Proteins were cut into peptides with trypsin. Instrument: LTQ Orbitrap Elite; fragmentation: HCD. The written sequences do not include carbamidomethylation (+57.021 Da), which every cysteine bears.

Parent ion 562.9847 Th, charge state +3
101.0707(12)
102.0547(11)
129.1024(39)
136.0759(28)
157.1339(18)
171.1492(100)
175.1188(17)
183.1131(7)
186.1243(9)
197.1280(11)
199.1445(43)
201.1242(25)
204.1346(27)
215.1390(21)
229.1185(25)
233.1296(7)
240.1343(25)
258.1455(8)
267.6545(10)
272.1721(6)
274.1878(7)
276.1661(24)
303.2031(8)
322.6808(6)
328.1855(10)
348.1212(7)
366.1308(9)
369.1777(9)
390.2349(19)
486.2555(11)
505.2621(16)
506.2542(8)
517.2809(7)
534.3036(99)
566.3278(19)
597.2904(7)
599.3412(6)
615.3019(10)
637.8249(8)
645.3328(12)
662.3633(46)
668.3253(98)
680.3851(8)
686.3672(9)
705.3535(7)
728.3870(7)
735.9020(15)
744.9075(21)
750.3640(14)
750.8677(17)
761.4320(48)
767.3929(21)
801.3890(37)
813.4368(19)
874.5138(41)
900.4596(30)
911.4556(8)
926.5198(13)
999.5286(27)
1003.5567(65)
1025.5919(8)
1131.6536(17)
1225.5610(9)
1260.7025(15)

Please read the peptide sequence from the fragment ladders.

With a charge of 3+, the precursor at m/z 562.9847 amounts to 1685.932 Da as a neutral molecule.

y ladder (C-terminus first), start = water + proton (19.018):
y1 175.1188: +156.1010 = R
y2 274.1878: +99.0690 = V
y4 534.3036: +260.1158 = maybe L/I + M(+15.99), or P + Y; order not shown
y5 662.3633: +128.0597 = Q
y6 761.4320: +99.0687 = V
y7 874.5138: +113.0818 = L/I
y8 1003.5567: +129.0429 = E
y9 1131.6536: +128.0969 = K
y10 1260.7025: +129.0489 = E
What is left from the last y ion to MH+: 426.24 = an unassigned stretch

The b-ion series, read from the N-terminus, with a start of 1.007 (one proton):
b2 199.1445: +198.1372 = tentatively V + V
b3 328.1855: +129.0410 = E
b? 813.4368: +485.2513 = an unassigned stretch
b? 926.5198: +113.0830 = L/I
b? 1025.5919: +99.0721 = V

Given the precursor mass, the b ion at 328.1855 and the y ion at 1260.7025 break bonds that are 99.06 apart: V

The steps fix {198.1372}EVEKELVQ{260.1158}VR, where a mass stands for residues that they leave open. L = Leu or Ile.

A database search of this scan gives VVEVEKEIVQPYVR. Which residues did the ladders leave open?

The gap of 198.1372 is VV, calculated 198.137.
The gap of 260.1158 is PY, calculated 260.116.
Peptide mass: 1685.935 Da (calculated).

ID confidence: 99%
Peak labels: y1 (175.1188), y2 (274.1878), y4 (534.3036), y4++ (267.6545), y5 (662.3633), y6 (761.4320), y7 (874.5138), y8 (1003.5567), y9 (1131.6536), y9++ (566.3278), y10 (1260.7025), y11++ (680.3851), y12++ (744.9075), b2 (199.1445), b3 (328.1855), b7 (813.4368), b8 (926.5198), b9 (1025.5919), y4-NH3 (517.2809), y5-NH3 (645.3328), y12-H2O++ (735.9020), a2 (171.1492), int. VE-CO (201.1242), int. VE (229.1185), int. EK-H2O (240.1343), int. EK (258.1455), int. EVEK (486.2555), immonium Q (101.0707), immonium E (102.0547), immonium Y (136.0759)